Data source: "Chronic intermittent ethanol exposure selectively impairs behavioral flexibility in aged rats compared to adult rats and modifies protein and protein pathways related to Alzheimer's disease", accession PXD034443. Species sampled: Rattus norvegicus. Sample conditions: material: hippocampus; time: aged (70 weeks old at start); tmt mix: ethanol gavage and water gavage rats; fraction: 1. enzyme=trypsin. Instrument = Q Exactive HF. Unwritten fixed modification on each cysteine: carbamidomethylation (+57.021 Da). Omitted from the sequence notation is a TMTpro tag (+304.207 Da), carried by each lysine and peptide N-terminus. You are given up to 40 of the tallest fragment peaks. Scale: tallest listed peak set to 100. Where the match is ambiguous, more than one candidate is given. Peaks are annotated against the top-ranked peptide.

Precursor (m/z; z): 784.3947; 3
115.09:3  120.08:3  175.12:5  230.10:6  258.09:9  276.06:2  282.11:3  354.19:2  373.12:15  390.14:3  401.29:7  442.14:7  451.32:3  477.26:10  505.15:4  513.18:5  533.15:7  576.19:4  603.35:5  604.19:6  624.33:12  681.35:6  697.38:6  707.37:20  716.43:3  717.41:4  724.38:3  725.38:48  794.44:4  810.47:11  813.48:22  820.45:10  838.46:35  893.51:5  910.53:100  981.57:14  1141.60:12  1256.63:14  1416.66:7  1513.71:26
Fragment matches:
imm(F)	120.08
y1	175.12
internal PC-CO	230.10
internal PC	258.09
internal CD	276.06
internal PCD	373.12
y3	401.29
b2	477.26
internal PCDC	533.15
y5	603.35
internal PCDCA	604.19
b3	624.33
a4	697.38
b4-H2O	707.37
y6	716.43
b4	725.38
a5	810.47
y7	813.48
b5-H2O	820.45
b5	838.46
y8-NH3	893.51
y8	910.53
y9	981.57
y10	1141.60
y11	1256.63
y12	1416.66
y13	1513.71
Peptide call: GDFTIPCDCAPPLSDLLR
Posterior probability: 99%
Molecular formula: C96[13C]7H164N24[15N]2O32S2 | Calculated mass: 2350.1622 Da | Matched intensity: 89% | Cleavages seen: 14 of 17 | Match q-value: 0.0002 | Protein: Serine/threonine-protein kinase STK11 (Stk11, D4AE59) | Position in protein: 270-287 | Organism: Rattus norvegicus | Neutral mass: 2350.162 Da